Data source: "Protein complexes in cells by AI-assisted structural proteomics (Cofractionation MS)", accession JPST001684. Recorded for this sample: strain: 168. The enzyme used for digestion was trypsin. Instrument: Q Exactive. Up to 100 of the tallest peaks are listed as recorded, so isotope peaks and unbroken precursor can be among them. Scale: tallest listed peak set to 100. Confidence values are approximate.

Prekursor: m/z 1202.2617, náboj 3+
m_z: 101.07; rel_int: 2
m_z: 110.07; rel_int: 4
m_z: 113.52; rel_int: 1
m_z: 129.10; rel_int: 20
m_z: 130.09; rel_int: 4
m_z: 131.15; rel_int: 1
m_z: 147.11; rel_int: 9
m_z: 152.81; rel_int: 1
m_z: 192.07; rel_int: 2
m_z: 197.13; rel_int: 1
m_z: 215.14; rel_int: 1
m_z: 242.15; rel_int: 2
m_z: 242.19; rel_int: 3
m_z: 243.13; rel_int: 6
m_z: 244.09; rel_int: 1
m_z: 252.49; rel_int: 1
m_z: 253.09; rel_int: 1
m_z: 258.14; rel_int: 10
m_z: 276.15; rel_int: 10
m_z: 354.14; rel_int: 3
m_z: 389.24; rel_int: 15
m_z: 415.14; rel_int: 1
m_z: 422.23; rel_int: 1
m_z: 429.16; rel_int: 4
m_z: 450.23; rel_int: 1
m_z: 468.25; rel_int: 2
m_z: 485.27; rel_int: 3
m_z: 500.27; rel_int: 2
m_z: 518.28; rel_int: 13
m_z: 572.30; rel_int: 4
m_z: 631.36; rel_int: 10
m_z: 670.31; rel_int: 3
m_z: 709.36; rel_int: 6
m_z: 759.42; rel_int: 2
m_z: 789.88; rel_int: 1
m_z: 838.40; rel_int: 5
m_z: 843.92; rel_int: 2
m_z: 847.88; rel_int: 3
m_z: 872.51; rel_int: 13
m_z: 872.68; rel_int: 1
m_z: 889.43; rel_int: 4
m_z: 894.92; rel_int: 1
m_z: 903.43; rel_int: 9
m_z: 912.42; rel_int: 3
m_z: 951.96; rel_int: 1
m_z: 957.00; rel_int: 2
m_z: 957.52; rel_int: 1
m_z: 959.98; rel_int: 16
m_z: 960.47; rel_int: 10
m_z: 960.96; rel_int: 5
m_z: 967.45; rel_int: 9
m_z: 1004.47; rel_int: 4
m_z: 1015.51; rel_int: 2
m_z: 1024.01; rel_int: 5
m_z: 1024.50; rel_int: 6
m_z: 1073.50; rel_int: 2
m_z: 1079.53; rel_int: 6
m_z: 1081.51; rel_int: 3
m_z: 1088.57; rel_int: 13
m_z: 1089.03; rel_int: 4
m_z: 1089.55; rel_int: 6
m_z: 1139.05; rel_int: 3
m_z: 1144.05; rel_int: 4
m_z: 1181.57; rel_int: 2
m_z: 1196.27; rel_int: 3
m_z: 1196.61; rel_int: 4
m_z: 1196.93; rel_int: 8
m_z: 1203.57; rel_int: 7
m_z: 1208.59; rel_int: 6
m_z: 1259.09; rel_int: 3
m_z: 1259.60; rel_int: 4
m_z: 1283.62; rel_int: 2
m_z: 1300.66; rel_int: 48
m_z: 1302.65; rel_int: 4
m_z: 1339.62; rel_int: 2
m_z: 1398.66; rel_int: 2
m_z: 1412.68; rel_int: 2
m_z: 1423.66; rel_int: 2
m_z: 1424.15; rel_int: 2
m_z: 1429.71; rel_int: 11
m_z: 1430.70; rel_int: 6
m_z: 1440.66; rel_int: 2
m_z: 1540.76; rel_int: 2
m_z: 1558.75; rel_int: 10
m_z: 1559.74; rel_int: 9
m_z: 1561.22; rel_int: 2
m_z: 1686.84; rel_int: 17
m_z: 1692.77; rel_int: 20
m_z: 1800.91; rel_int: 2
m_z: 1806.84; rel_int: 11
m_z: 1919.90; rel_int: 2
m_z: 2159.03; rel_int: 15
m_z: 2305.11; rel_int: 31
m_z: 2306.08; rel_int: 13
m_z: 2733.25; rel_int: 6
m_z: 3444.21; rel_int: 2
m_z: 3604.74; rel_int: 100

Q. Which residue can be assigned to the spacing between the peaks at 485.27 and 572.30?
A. The match is serine (S): gap 87.03, residue mass 87.03.

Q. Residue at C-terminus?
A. K, that is, lysine.

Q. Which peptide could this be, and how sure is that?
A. KLNESHEELQMTHDLLKEEPDTDLQLELEK - confident, 99%

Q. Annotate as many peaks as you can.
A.
147.11  y1+
276.15  y2+
389.24  y3+
518.28  y4+
631.36  y5+
759.42  y6+
872.51  y7+
1088.57  y9+
1300.66  y11+
1429.71  y12+
1558.75  y13+
1686.84  y14+
843.92  y14++
957.00  y16++
242.19  b2+
485.27  b4+
572.30  b5+
709.36  b6+
838.40  b7+
967.45  b8+
1208.59  b10+
1339.62  b11+
670.31  b11++
1440.66  b12+
1692.77  b14+
903.43  b15++
959.98  b16++
1024.01  b17++
2305.11  b19+
1259.09  b21++
2733.25  b23+
1423.66  b24++
129.10  y1-H2O+
130.09  y1-NH3+
258.14  y2-H2O+
500.27  y4-H2O+
1283.62  y11-NH3+
1412.68  y12-NH3+
1540.76  y13-H2O+
468.25  b4-NH3+
894.92  b15-NH3++
1015.51  b17-NH3++
2159.03  b18-NH3+
1079.53  b18-H2O++
1144.05  b19-H2O++
1196.27  parent-H2O+++
3604.74  parent+
215.14  int. EL-CO
242.15  int. LQ
243.13  int. EL
244.09  int. NE
253.09  int. HD
354.14  int. ESH
429.16  int. PDTD
101.07  imm. Q
110.07  imm. H
1024.50  b17++ M+1
1259.60  b21++ M+1
1424.15  b24++ M+1
1559.74  y13+ M+1